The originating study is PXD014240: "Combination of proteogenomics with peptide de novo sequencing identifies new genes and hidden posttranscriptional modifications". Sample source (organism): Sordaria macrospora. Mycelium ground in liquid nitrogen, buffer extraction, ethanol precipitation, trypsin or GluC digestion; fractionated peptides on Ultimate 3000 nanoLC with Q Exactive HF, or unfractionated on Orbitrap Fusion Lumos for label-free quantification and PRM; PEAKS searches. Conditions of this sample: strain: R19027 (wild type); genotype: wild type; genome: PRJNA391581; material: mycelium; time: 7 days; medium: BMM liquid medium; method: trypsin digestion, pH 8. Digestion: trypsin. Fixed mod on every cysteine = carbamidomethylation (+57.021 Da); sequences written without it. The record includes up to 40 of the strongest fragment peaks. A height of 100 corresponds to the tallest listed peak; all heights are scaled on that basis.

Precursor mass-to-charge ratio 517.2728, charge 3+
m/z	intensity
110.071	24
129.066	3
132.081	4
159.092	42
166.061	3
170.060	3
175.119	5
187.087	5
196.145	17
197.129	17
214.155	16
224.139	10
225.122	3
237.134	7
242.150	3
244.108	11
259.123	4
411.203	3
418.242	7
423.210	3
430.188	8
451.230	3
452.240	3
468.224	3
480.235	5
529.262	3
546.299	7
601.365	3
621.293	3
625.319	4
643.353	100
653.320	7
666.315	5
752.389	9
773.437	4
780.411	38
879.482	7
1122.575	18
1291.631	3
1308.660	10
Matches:
* QLWGWVHPQATAR | 99%
Mods: none; Molecular formula: C72H104N22O17; Mass error: +1.0 ppm; Bonds covered: 8 of 12; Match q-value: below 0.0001; Protein: NAD-dependent epimerase/dehydratase domain-containing protein (SMACR_08813, A0A8S8ZDX6); Protein's organism: Sordaria macrospora
Peak assignments:
imm(H)	110.071
imm(W)	159.092
y1+	175.119
a2+	214.155
b2-H2O+	224.139
b2-NH3+	225.122
int VH	237.134
b2+	242.150
int WG	244.108
b3-NH3+	411.203
y4+	418.242
int WVH	423.210
int WGW	430.188
b4-NH3+	468.224
int GWVH	480.235
y5+	546.299
y6+	643.353
b5-H2O+	653.320
b6-H2O+	752.389
y7+	780.411
y8+	879.482
y10+	1122.575
y11-NH3+	1291.631
y11+	1308.660